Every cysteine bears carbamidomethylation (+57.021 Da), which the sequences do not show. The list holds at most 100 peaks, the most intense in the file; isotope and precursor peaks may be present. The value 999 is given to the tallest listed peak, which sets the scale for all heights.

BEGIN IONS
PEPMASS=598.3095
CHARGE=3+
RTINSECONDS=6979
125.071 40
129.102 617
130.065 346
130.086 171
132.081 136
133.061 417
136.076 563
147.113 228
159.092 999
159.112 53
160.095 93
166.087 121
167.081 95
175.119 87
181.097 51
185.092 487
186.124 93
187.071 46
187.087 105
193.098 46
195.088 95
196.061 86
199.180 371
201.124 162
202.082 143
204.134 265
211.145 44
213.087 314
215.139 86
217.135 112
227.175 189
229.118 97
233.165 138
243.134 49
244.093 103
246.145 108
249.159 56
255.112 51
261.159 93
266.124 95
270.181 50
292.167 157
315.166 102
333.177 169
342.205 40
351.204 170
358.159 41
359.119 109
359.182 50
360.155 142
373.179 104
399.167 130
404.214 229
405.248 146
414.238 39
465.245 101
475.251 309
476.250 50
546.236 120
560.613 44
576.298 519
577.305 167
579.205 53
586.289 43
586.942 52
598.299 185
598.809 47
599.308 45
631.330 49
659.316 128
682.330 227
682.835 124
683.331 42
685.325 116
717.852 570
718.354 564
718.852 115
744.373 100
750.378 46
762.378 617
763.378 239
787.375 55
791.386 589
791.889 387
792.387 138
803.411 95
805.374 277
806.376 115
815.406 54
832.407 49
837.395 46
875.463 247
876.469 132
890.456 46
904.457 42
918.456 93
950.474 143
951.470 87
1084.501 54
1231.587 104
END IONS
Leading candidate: LLGYDQDLLWTAAGEK (very strong, 98%)
Modified residues: none | Formula: C82H125N19O26 | Calculated mass: 1791.9043 Da | Explained intensity: 42% | Bond coverage: 10 of 15 | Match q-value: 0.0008 | Species: Nematostella vectensis | Precursor neutral mass: 1791.907 Da | Residues the ladder does not order: G3-D7, G14-E15
Labelled peaks: 129.102 -> y1-H2O; 130.086 -> y1-NH3; 136.076 -> Y immonium; 147.113 -> y1; 159.092 -> W immonium; 160.095 -> W immonium+i; 199.180 -> a2; 227.175 -> b2; 315.166 -> y3-H2O; 333.177 -> y3; 342.205 -> internal DLL; 359.119 -> internal DQD; 373.179 -> y7-NH3^2; 404.214 -> y4; 475.251 -> y5; 476.250 -> y5+i; 560.613 -> y15^3; 576.298 -> y6; 577.305 -> y6+i; 744.373 -> y7-H2O; 762.378 -> y7; 763.378 -> y7+i; 805.374 -> b7; 806.376 -> b7+i; 875.463 -> y8; 876.469 -> y8+i; 890.456 -> a8; 918.456 -> b8

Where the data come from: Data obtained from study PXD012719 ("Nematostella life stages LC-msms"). The sample was taken from Nematostella vectensis. The proteins had been digested by trypsin. Acquisition details: instrument Q Exactive, fragmentation HCD.